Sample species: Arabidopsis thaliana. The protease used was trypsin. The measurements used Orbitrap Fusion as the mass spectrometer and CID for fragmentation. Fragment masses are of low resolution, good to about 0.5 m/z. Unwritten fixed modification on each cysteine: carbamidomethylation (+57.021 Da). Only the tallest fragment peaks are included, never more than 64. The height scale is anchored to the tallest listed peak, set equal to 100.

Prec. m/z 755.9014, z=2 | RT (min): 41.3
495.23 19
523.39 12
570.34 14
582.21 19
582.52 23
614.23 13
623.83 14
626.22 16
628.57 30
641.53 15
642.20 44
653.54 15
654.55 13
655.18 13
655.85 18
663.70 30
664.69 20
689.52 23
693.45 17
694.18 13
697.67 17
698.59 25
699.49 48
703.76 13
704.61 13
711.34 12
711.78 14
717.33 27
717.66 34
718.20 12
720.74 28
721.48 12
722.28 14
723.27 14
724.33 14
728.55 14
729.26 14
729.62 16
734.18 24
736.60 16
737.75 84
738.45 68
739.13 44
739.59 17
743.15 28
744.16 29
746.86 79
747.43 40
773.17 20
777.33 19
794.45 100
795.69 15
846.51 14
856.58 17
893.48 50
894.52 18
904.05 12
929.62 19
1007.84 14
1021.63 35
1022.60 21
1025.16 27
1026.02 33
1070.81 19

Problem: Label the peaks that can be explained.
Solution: 582.52 y5; 794.45 y7; 893.48 y8; 1021.63 y9; 628.57 y11^2+; 717.66 b7; 929.62 b9; 699.49 b7-18; 746.86 prec-18^2+; 894.52 y8 isotope; 1022.60 y9 isotope

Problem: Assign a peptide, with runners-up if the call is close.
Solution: AIASFKVPDYNSAK
Assignment confidence: 0.99

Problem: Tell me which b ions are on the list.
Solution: b7 and b9.

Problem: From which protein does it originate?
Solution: Mitochondrial outer membrane protein porin 2 (VDAC2, Q9FJX3), residues 92 to 105; number of other genes with the same peptide: 2.

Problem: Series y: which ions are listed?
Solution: y5, y7, y8, y9 and y11.

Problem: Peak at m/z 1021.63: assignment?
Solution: Ion: y9. m/z: 1021.63. Corresponds to the last 9 residues (KVPDYNSAK), charge 1+.